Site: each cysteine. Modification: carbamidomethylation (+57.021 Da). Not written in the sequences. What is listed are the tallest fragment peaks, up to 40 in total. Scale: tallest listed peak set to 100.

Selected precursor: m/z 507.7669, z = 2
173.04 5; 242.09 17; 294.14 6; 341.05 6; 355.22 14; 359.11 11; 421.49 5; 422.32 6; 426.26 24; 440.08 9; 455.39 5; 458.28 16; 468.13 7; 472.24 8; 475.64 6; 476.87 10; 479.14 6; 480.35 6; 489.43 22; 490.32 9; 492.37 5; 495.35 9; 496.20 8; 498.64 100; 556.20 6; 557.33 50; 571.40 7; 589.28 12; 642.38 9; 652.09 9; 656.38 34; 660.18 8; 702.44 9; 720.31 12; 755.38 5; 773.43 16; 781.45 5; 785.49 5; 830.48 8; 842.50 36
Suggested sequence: ATGEVMAIGR[Label:13C(6)15N(4)] (secure)
Formula: C35[13C]6H73N9[15N]4O14S
Calculated monoisotopic mass: 1013.5203 Da
Precursor mass error: -1.1 ppm
Intensity explained: 71%
Cleavages seen: 9 of 9
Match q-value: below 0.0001
Taxon: Staphylococcus aureus
Neutral mass: 1013.519 Da
Stretches of unproven order: none
Ions assigned: b_2 (173.04); y_2 (242.09); b_4-H2O (341.05); y_3 (355.22); b_4 (359.11); y_4 (426.26); b_5 (458.28); y_9++ (472.24); prec-H2O++ (498.64); y_5 (557.33); b_6-H2O (571.40); b_6 (589.28); b_7-H2O (642.38); y_6 (656.38); b_7 (660.18); b_8-H2O (755.38); b_8 (773.43); y_7 (785.49); b_9 (830.48); y_8 (842.50)

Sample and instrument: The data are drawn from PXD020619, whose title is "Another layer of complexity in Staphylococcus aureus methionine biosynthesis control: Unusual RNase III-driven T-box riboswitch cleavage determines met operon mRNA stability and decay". Sample source (organism): Staphylococcus aureus subsp. aureus str. Newman. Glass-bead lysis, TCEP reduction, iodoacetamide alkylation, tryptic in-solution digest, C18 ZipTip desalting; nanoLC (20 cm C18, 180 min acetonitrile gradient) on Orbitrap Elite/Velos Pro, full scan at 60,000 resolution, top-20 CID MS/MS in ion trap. Digestion protease: trypsin. Fragmentation mode: CID. MS2 resolution: low (0.5 m/z tolerance).